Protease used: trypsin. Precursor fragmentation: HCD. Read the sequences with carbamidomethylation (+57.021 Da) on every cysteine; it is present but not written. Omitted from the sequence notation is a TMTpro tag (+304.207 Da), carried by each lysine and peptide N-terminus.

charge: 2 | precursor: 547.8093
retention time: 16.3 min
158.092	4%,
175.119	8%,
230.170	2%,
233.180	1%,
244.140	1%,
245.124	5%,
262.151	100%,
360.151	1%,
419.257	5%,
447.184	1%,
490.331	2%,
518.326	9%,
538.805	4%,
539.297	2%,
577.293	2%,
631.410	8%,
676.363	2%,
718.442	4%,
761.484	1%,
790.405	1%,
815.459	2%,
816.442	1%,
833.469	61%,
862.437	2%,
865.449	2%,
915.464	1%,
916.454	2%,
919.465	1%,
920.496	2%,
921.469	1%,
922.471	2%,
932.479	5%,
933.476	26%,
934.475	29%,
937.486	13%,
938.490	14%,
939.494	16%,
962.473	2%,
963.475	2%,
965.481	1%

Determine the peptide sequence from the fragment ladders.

From precursor m/z 547.8093 and charge 2+, the neutral mass comes to 1093.604 Da.

y ladder, starting at 19.018 for water plus a proton, read from the C-terminus:
y1 175.119: +156.101 = R
y2 262.151: +87.032 = S
y? 577.293: +315.142 = unidentified residues
y? 676.363: +99.070 = V
Subtracting the last y ion from MH+: 418.25 = N with the terminal +304.21

b ions, from the N-terminus, starting at a proton (1.007):
b1 419.257: +418.250 = N with the terminal +304.21
b2 518.326: +99.069 = V
b3 631.410: +113.084 = L/I
b4 718.442: +87.032 = S
b5 833.469: +115.027 = D
b6 920.496: +87.027 = S
Last b -> MH+ - H2O (whole peptide): 156.10 = R

This spectrum was matched to NVLSDSR, which has a computed mass of 1093.605 Da. Telling L from I takes more than these masses.

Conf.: firm, 99%
What each peak is:
* 175.119 = y(1)
* 262.151 = y(2)
* 577.293 = y(5)
* 676.363 = y(6)
* 419.257 = b(1)
* 518.326 = b(2)
* 631.410 = b(3)
* 718.442 = b(4)
* 833.469 = b(5)
* 920.496 = b(6)
* 158.092 = y(1)-NH3
* 244.140 = y(2)-H2O
* 245.124 = y(2)-NH3
* 360.151 = y(3)-NH3
* 447.184 = y(4)-NH3
* 815.459 = b(5)-H2O
* 816.442 = b(5)-NH3
* 490.331 = a(2)
* 538.805 = prec-H2O++
* 539.297 = prec-NH3++